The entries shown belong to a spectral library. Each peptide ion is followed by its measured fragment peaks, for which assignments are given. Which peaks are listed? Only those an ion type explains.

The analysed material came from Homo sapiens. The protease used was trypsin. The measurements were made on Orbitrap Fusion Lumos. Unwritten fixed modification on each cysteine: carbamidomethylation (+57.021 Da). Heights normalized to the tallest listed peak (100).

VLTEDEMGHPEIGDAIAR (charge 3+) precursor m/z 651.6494
171.112: 9% internal IG | 175.118: 13% y1 | 185.164: 50% a2
203.102: 12% internal TE-CO | 213.159: 19% b2 | 231.096: 10% internal TE
346.123: 11% internal TED | 430.275: 17% y4 | 602.327: 6% y6
715.408: 12% y7 | 755.847: 13% y14^2+ | 820.364: 15% y15^2+
844.445: 9% y8 | 870.893: 42% y16^2+ | 941.502: 100% y9
Confidence: 0.99